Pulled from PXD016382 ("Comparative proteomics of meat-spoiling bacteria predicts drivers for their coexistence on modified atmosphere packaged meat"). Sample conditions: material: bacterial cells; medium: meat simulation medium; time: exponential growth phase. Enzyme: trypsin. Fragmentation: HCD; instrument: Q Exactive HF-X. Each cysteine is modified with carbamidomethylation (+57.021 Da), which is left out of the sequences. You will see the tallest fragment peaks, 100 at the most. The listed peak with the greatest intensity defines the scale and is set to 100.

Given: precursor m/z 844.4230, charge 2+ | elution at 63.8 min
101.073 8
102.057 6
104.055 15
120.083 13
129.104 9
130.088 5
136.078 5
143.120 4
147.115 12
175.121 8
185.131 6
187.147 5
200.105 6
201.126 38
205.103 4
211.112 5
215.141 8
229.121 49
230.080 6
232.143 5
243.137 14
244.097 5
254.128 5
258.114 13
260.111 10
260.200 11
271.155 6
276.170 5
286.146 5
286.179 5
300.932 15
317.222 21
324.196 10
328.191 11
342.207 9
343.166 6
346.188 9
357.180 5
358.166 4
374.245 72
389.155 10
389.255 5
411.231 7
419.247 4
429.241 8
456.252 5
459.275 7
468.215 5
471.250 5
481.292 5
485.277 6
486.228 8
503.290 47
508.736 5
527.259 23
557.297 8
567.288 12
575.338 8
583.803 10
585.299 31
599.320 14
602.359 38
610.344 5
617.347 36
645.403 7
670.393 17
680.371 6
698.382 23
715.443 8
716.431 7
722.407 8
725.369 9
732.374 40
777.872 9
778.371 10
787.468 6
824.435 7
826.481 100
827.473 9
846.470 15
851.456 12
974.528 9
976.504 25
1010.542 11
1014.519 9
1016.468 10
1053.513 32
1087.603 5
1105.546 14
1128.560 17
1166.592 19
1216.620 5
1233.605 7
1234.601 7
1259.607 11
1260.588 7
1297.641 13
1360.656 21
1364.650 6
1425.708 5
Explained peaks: 175.121 = y1 +R, 276.170 = y2 +T, 389.255 = y3 +I, 575.338 = y4 +W, 722.407 = y5 +F, 851.456 = y6 +E, 1014.519 = y7 +Y, 1128.560 = y8 +N, 1259.607 = y9 +M, 1360.656 = y10 +T, 229.121 = b2 +DL, 328.191 = b3 +V, 429.241 = b4 +T, 211.112 = b2-H2O, 411.231 = b4-H2O, 201.126 = a2, 102.057 = imm. E, 104.055 = imm. M, 120.083 = imm. F, 136.078 = imm. Y
Proposed sequence: DLVTMNYEFWITR
How sure: secure
Modified residues: none
Calculated mass: 1686.8076 Da
Share of listed intensity explained: 20%
Backbone bonds with an ion: 11 of 12
Observed mass: 1686.831 Da